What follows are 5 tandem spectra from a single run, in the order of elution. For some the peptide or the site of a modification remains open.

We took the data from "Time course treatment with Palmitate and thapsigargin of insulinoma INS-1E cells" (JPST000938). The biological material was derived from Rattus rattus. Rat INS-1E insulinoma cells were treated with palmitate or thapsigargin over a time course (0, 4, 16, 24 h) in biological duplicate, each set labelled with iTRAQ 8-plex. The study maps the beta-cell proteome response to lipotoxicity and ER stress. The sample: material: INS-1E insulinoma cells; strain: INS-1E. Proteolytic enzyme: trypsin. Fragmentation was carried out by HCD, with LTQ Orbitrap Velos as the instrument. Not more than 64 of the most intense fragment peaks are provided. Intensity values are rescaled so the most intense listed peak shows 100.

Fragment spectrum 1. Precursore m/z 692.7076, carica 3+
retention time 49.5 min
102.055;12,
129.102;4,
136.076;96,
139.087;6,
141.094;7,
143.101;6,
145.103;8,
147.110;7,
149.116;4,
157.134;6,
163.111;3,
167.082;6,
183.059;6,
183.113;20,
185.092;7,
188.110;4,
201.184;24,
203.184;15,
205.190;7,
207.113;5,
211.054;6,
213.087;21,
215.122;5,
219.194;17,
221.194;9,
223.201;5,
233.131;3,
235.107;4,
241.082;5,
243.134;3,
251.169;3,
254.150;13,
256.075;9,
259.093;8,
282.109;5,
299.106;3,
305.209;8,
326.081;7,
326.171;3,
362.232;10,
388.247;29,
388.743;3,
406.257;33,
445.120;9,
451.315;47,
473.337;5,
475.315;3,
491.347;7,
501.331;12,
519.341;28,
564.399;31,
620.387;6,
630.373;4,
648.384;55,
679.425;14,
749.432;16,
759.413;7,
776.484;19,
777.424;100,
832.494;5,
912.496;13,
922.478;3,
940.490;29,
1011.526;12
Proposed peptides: no peptide assigned

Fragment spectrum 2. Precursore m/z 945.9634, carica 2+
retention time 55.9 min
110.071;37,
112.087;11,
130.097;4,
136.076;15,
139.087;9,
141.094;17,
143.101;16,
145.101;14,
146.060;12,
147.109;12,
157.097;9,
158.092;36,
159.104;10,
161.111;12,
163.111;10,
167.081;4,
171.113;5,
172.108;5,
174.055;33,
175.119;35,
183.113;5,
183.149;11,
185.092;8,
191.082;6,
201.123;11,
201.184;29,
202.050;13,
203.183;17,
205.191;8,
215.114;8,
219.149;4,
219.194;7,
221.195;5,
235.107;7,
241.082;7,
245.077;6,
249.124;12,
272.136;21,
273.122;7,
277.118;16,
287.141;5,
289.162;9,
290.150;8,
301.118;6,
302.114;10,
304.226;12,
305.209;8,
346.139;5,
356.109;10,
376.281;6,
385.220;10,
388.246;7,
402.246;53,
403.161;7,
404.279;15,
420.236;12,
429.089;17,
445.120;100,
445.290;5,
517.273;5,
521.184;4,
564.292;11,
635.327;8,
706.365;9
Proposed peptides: no confident match

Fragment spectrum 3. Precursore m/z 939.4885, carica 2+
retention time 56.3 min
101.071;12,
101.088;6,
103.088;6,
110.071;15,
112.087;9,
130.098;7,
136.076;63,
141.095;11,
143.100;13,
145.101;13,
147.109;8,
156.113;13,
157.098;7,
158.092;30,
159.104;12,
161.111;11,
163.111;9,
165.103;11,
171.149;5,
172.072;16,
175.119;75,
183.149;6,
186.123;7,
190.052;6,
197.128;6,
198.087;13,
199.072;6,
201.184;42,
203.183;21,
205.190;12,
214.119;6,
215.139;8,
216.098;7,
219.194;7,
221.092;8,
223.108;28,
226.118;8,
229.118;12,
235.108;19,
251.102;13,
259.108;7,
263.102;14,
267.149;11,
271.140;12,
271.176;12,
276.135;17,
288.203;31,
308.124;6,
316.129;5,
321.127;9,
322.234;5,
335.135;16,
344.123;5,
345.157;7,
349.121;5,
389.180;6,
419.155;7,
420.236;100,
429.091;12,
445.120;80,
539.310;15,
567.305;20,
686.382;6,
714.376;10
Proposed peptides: none found

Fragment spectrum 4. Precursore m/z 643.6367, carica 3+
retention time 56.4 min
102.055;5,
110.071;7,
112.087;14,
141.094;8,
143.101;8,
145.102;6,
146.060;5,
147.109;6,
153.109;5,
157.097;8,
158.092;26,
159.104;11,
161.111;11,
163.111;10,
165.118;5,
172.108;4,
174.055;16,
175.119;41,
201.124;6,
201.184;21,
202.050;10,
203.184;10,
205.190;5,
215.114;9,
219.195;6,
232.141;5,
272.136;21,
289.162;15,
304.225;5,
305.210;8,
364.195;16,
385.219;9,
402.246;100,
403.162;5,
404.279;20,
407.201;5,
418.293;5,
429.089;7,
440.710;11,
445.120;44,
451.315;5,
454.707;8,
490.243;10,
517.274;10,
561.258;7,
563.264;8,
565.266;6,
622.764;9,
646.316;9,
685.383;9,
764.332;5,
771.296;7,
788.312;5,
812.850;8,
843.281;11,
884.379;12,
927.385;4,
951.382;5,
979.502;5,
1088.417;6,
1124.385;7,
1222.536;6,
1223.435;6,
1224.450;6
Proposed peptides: unknown

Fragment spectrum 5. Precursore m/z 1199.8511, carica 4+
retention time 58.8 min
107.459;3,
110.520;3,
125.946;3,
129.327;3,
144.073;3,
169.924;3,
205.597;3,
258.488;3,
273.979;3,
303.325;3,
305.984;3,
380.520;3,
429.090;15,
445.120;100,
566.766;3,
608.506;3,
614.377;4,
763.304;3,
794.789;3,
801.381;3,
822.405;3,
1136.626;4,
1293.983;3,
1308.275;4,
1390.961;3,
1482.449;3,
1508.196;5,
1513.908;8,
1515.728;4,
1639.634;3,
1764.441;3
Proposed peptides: not identified